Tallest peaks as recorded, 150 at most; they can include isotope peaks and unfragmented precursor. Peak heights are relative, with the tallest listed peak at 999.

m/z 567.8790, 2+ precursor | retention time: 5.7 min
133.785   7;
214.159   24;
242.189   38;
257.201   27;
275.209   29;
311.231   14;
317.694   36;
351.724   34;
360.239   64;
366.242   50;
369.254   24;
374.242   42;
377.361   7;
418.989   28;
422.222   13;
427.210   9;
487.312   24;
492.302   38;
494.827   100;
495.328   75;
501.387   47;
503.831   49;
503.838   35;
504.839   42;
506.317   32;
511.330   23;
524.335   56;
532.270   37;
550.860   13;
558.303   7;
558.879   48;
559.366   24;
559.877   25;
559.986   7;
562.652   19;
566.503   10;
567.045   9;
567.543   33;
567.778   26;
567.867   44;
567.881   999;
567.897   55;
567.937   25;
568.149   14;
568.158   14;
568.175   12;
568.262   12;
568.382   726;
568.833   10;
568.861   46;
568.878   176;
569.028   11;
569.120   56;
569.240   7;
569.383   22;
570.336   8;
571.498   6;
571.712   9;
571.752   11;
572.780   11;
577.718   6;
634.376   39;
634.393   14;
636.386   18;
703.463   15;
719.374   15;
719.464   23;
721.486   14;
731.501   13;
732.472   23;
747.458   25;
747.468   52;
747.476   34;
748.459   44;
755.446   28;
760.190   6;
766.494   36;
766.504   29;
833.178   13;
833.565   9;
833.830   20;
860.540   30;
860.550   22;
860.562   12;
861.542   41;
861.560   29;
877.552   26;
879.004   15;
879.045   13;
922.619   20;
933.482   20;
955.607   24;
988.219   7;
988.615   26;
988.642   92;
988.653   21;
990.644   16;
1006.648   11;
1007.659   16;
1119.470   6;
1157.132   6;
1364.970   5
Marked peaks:
ion	m/z
y2 +KK	275.209
y6	766.494
y8++ +VR	511.330
b3 +IVR	369.254
b4 +H	506.317
b5 +Q	634.376
b5++	317.694
b6 +L	747.458
b6++	374.242
b7 +L	860.550
b8 +K	988.642
b8++	494.827
a6	719.464
precursor-H2O++	558.879
precursor-NH3++	559.366
precursor++	567.881
b8++ isotope	495.328
Best candidate: IVRHQLLKK
Posterior probability: 99%
Mods: none; Elemental formula: C52H95N17O11; Theoretical neutral mass: 1133.7397 Da; Backbone bonds with an ion: 7 of 8; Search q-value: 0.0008; Residues whose order the peaks leave open: V2-R3

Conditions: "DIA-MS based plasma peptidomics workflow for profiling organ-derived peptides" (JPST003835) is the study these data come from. Sample origin: Mus musculus. Recorded for this sample: material: liver; extract: endogenous peptide extract. A protease was not used on the sample before the peptides were measured. Tandem mass spectra were obtained on timsTOF HT.